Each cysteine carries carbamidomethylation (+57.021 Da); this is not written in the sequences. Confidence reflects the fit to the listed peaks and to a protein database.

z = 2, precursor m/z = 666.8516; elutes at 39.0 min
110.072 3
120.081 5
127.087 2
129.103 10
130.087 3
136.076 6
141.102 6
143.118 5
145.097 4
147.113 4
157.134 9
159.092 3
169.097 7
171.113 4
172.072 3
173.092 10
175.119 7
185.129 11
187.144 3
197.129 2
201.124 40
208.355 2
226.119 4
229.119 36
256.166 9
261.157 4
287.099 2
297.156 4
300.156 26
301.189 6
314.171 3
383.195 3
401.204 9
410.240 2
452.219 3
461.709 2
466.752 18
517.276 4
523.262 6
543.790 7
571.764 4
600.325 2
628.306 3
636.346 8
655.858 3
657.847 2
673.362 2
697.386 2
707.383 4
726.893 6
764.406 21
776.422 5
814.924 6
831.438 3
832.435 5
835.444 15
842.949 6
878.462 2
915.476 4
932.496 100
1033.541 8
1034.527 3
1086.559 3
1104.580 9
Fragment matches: 175.119 y_1 +R; 523.262 y_4 +ANY; 636.346 y_5 +L; 707.383 y_6 +A; 764.406 y_7 +G; 835.444 y_8 +A; 932.496 y_9 +P; 466.752 y_9++; 1033.541 y_10 +T; 517.276 y_10++; 1104.580 y_11 +A; 229.119 b_2 +DI; 300.156 b_3 +A; 401.204 b_4 +T; 915.476 y_9-NH3; 543.790 y_11-H2O++; 600.325 y_12-H2O++; 383.195 b_4-H2O; 201.124 a_2; 657.847 p-H2O++; 141.102 int(PA-CO); 145.097 int(AT-CO); 157.134 int(IA-CO); 169.097 int(PA); 173.092 int(AT); 185.129 int(IA); 226.119 int(PAG); 256.166 int(ALA); 297.156 int(PAGA); 410.240 int(PAGAL); 136.076 imm Y
Shortlist:
- DIATPAGALANYR, 70%
- DLATPAGALANYR, 30%
Leucine and isoleucine cannot be told apart here.

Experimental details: Sample organism: Burkholderia sp. H5.7(2011). Recorded for this sample: strain: SRS-46; genome: SAMN08567954; material: cells; treatment: untreated (no uranium); dose: 0 µM uranium; time: 1 day; medium: 4 M medium with 0.04% yeast extract. Protease for the digest: trypsin. Source instrument: Q Exactive.